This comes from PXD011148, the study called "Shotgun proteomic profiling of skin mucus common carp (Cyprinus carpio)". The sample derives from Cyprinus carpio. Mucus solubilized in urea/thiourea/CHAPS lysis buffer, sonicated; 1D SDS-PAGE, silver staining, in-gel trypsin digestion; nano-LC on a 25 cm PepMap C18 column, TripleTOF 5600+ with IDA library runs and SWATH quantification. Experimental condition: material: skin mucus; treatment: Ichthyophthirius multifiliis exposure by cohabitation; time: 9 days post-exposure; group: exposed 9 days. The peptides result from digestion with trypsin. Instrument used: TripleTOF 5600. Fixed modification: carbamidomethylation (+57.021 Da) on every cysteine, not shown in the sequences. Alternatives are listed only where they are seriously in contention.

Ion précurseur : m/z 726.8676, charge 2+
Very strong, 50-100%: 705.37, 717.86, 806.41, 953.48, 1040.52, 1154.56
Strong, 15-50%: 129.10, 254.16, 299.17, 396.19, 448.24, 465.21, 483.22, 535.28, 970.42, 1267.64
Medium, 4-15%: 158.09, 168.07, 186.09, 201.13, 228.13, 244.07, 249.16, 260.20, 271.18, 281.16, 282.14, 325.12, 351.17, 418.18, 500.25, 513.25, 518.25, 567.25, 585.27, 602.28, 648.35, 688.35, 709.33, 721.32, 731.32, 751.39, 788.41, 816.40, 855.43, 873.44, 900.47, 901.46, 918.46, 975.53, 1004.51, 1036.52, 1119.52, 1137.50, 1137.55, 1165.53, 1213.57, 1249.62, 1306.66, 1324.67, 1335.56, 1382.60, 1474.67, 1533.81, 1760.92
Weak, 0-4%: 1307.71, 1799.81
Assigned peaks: 158.09 a2 | 228.13 int. LN | 271.18 a3 | 281.16 b3-H2O | 282.14 b3-NH3 | 299.17 b3 | 396.19 b4-NH3 | 448.24 y3 | 483.22 b5-NH3 | 500.25 b5 | 518.25 y4-NH3 | 535.28 y4 | 648.35 y5 | 688.35 y6-NH3 | 705.37 y6 | 717.86 precursor-H2O^2 | 731.32 b7-NH3 | 788.41 y7-H2O | 806.41 y7 | 900.47 b9-H2O | 901.46 b9-NH3 | 918.46 b9 | 953.48 y8 | 1040.52 y9 | 1137.55 y10-NH3 | 1154.56 y10 | 1165.53 b11 | 1249.62 y11-H2O | 1267.64 y11 | 1306.66 y12-H2O | 1324.67 y12
Candidate sequences:
1. QGLNSFTGISCIR | secure
Modified residues: only the fixed ones
Precursor error: +1.1 ppm
Intensity explained: 73%
Backbone bonds with an ion: 11 of 12
Precursor neutral mass: 1451.721 Da